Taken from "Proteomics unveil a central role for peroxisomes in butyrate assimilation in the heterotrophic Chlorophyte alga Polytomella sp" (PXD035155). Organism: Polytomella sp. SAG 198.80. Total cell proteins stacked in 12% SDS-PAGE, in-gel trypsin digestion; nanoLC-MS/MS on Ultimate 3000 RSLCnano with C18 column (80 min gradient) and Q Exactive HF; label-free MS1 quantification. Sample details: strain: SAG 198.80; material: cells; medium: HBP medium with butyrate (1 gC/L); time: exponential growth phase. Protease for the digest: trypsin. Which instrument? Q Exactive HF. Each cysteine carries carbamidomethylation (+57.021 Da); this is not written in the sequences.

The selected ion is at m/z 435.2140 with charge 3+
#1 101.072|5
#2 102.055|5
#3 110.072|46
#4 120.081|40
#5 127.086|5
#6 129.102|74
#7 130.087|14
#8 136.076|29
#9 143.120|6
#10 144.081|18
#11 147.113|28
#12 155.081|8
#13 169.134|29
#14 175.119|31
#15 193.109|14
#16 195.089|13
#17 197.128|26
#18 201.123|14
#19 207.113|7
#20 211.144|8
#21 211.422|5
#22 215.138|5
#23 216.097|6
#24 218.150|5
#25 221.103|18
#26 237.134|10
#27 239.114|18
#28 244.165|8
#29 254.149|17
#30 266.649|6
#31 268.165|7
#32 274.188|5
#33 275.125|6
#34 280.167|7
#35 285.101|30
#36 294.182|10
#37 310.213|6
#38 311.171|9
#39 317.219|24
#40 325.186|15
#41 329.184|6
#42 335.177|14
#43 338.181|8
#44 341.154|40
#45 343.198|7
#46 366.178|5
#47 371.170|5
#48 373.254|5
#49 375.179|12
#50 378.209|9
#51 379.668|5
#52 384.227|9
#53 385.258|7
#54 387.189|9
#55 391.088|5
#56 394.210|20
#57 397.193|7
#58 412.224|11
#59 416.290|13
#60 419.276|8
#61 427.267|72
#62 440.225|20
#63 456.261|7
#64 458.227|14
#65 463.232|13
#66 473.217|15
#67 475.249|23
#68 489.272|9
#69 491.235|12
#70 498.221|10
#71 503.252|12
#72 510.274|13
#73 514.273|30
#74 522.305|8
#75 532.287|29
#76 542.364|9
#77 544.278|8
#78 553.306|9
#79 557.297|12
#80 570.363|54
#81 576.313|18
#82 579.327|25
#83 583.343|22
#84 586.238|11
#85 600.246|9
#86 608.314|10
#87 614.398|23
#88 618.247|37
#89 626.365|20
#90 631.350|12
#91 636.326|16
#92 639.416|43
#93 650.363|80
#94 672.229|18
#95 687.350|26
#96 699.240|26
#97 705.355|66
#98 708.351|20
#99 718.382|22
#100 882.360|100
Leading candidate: HM(ox)PGFSVHTFK (high, 99%)
Modified residues: oxidation on M2
Chemical formula: C60H86N16O15S
Mass error: +1.7 ppm
Explained intensity: 22%
Bonds covered: 6 of 10
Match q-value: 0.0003
Measured neutral mass: 1302.620 Da
Matched peaks: 147.11: y1, 294.18: y2, 532.29: y4, 266.65: y4^2+, 631.35: y5, 718.38: y6, 510.27: y9^2+, 285.10: b2, 586.24: b5, 129.10: y1-H2O, 130.09: y1-NH3, 378.21: y3-NH3, 514.27: y4-H2O, 221.10: b2-CH4SO, 375.18: b4-CH4SO, 110.07: imm. H, 120.08: imm. F
Likely interfering peptide: KVDDCIGPVVAK, charge 3, m/z 434.24; its peaks: 218.15: y2, 317.22: y3, 343.20: b3, 416.29: y4, 458.23: b4, 570.36: y6